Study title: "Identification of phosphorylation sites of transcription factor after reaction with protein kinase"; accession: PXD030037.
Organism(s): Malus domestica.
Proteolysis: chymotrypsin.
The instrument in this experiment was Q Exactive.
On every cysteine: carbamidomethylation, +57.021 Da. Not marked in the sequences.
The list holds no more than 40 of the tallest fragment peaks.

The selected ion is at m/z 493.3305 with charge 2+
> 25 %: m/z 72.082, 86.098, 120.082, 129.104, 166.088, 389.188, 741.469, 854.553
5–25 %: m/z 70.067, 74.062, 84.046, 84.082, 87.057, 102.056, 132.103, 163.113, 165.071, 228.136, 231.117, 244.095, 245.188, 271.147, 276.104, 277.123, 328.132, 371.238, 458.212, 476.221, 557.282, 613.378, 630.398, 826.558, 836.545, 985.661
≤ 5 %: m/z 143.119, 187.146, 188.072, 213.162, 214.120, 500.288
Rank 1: TLREIKLL
P(correct): 98%
Mods: none
Molecular formula: C45H84N12O12
Monoisotopic mass: 984.6332 Da
Mass error: +13.5 ppm
Intensity explained: 41%
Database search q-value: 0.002
Observed mass: 984.646 Da
Peak labels:
y1 132.103
y2 245.188
b4 500.288
b5 613.378
b6 741.469
b7 854.553
b7-H2O 836.545
a1 74.062
a2 187.146
a7 826.558
Imm-E-H2O 84.046
Imm-K-NH3 84.082
Imm-L/I 86.098
Imm-E 102.056